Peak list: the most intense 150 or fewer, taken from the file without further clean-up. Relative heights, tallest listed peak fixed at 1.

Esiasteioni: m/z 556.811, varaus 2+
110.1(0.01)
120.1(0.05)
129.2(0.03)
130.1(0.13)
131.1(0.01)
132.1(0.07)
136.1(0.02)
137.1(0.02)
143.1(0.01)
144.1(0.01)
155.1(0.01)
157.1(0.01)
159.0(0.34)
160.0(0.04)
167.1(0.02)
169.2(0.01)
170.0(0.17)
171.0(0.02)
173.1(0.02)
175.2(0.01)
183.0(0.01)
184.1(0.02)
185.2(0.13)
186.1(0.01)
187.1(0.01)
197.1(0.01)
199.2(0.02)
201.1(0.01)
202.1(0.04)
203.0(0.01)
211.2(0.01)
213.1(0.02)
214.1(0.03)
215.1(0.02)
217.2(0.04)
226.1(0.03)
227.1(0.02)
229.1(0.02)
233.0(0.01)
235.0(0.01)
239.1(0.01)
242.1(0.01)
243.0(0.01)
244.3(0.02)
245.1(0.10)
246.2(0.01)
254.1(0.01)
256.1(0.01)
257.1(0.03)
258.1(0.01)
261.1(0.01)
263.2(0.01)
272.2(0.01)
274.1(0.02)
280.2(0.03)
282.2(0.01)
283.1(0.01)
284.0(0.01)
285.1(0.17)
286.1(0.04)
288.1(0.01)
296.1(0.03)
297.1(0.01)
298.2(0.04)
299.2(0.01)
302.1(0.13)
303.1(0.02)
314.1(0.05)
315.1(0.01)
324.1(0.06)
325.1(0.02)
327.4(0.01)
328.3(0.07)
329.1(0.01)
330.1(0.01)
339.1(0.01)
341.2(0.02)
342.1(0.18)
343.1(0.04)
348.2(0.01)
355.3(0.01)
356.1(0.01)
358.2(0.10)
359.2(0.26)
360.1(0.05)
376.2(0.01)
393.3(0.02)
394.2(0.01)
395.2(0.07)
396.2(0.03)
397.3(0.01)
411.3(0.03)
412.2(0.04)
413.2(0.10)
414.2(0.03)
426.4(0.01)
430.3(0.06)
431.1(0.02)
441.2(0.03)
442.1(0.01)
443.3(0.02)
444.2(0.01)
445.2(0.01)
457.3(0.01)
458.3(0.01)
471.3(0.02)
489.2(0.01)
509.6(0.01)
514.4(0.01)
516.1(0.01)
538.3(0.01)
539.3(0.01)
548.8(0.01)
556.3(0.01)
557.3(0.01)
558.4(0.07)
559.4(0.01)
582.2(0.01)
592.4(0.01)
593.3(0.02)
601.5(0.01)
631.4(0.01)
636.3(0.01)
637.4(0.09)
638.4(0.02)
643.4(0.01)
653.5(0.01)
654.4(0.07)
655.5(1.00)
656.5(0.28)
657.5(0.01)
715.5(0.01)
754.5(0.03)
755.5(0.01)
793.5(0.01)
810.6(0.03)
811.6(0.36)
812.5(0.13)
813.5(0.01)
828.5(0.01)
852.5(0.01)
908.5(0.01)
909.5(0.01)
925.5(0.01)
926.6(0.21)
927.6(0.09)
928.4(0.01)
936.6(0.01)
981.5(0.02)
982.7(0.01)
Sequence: WDGVPFILR[+10.0083]
Est. probability: 99%
Mods: a heavy SILAC label on R9 | Explained intensity: 51% | Backbone bonds with an ion: 7 of 8 | Protein match: Glucose-6-phosphate 1-dehydrogenase (G6PD, P11413) | Position in protein: 349-357 | Protein's organism: Homo sapiens | Stretches of unproven order: P5-F6
Interpreted peaks: imm. F 120.1, y1 185.2, a2 274.1, y2 298.2, b2 302.1, y5 2+ 328.3, b3-NH3 342.1, b3 359.2, b3 iso1 360.1, y3-H2O 393.3, y3 411.3, a4 430.3, y5-H2O 637.4, y5 655.5, y5 iso1 656.5, y6 754.5, y6 iso1 755.5, y7 811.6, y7 iso1 812.5, y8 926.6, y8 iso1 927.6

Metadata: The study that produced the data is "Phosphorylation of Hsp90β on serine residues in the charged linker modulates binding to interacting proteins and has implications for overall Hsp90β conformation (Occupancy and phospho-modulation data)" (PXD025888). Sample organism: Homo sapiens. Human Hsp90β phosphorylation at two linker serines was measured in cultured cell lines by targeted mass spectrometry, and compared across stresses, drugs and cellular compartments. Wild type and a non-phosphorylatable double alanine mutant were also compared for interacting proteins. The instrument in this experiment was Orbitrap Fusion. Low-resolution MS/MS; allow 0.5 m/z on fragment masses.